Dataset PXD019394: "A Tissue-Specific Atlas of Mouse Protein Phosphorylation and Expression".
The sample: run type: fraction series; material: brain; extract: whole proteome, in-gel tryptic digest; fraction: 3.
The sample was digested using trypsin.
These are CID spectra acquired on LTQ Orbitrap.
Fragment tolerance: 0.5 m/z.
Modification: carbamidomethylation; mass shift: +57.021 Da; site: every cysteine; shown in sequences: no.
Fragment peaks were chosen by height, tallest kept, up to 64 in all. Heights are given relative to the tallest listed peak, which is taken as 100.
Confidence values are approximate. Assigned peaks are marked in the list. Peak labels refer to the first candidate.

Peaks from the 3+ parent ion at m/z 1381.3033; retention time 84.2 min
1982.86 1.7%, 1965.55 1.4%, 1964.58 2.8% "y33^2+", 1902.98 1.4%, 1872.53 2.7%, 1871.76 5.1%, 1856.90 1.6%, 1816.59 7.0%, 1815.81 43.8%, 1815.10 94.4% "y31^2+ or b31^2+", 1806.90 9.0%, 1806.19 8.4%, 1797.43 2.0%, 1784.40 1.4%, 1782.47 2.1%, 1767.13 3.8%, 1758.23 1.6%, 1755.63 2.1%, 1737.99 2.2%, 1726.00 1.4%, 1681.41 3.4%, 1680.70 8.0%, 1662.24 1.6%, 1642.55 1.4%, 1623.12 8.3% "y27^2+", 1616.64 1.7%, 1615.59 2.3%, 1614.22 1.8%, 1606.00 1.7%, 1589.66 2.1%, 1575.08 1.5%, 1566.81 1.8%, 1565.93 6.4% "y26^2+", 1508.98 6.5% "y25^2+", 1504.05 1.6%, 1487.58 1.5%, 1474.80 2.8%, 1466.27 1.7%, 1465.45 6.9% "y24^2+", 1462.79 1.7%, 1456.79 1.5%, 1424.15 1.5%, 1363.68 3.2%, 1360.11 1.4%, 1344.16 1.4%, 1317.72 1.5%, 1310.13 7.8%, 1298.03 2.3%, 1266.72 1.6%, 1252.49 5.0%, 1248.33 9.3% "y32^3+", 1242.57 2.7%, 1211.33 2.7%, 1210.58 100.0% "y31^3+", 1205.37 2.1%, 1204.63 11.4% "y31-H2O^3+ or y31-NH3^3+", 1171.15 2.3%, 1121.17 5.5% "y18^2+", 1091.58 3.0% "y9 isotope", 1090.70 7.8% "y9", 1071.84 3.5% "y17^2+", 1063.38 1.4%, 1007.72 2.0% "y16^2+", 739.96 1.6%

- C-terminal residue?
  Arginine, symbol R.

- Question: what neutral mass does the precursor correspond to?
  It is 4140.888 Da, since (m/z − 1.00728) × 3 gives that value.

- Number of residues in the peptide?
  35 amino acid residues.

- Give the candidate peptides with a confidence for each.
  {"LTWIPGDDNNSPITDYVVQFEEDQFQPGVWHDHSR": "99%"}

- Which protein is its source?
  Neurofascin (Nfasc, Q810U3), residues 646 to 680.

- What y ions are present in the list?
  y9, y16, y17, y18, y24, y25, y26, y27, y31, y32 and y33.

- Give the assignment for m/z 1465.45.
  The signal at m/z 1465.45 corresponds to y24^2+, namely the last 24 residues (PITDYVVQFEEDQFQPGVWHDHSR), charge 2+.

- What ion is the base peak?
  The identity of the m/z 1210.58 peak is y31^3+: the last 31 residues (PGDDNNSPITDYVVQFEEDQFQPGVWHDHSR), charge 3+.